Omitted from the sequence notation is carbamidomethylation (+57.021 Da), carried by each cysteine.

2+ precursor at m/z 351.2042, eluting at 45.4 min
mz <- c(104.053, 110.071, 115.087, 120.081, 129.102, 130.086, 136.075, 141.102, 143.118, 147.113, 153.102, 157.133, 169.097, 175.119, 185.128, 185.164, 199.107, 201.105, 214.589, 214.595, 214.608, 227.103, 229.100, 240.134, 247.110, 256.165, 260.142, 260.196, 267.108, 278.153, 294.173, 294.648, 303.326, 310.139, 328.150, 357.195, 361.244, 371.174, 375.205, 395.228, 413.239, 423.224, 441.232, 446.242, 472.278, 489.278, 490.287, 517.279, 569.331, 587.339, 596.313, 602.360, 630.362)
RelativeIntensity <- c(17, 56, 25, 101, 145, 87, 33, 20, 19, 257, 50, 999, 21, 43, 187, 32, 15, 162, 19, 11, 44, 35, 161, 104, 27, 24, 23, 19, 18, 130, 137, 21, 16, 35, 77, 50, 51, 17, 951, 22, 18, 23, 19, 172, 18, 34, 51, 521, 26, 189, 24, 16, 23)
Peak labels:
y1: 147.113
y2: 278.153
y3: 375.205
y4: 446.242
y5: 517.279
y6: 630.362
b2: 185.128
b3: 256.165
y1-H2O: 129.102
y1-NH3: 130.086
y2-H2O: 260.142
y3-H2O: 357.195
a2: 157.133
internal AP-CO: 141.102
internal AP: 169.097
internal PM-CO: 201.105
internal PM: 229.100
internal AAP: 240.134
internal AAPM: 371.174
imm. M: 104.053
Assignment: AIAAPMK
Certainty: very high
Formula: C31H56N8O8S
Precursor mass error: -0.5 ppm
Explained intensity: 75%
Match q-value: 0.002
Observed mass: 700.394 Da
Stretches of unproven order: none

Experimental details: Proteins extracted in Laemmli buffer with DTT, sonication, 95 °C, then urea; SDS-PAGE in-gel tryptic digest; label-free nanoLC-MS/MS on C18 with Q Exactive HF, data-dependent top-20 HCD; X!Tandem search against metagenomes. Sample conditions: organism: microbial mat metagenome (Epsilon- and Gammaproteobacteria); material: filamentous microbial biofilm; setting: shallow-water marine gas vent, about 3 m depth; extract: total protein, Laemmli buffer and urea, in-gel trypsin digest; method: label-free nanoLC-MS/MS, C18, Q Exactive HF, data-dependent acquisition. Proteolysis: trypsin.